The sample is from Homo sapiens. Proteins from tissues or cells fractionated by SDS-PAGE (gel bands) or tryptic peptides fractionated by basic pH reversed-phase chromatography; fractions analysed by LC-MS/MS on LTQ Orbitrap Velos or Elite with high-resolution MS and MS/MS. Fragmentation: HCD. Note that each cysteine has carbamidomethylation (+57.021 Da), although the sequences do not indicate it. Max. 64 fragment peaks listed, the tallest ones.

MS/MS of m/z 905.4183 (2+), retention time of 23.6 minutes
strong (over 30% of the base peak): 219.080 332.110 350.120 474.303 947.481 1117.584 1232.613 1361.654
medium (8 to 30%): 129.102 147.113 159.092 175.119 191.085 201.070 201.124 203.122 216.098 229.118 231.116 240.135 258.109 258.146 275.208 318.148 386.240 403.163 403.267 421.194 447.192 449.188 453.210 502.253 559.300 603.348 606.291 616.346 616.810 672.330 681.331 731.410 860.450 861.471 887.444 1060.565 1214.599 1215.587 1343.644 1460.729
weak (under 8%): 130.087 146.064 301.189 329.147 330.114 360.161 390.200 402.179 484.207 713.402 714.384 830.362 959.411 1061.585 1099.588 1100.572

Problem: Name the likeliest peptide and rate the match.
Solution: {"MSMVEN(deam)GLSEQEAQKK": "99%"}

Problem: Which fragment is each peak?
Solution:
mz,ion
147.11,y1
275.21,y2
403.27,y3
474.30,y4
603.35,y5
731.41,y6
860.45,y7
947.48,y8
1060.57,y9
1117.58,y10
559.30,y10^2
1232.61,y11
616.81,y11^2
1361.65,y12
681.33,y12^2
1460.73,y13
219.08,b2
350.12,b3
449.19,b4
129.10,y1-18
130.09,y1-17
386.24,y3-17
713.40,y6-18
714.38,y6-17
1100.57,y10-17
1214.60,y11-18
1215.59,y11-17
1343.64,y12-18
672.33,y12-18^2
201.07,b2-18
332.11,b3-18
191.09,a2
421.19,a4
201.12,int LS
203.12,int MV-28
229.12,int VE
231.12,int MV
240.14,int GLS-18
258.11,int EQ
258.15,int GLS
318.15,int SMV
329.15,int QEA
360.16,int MVE
447.19,int SMVE

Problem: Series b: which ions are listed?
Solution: b2, b3 and b4.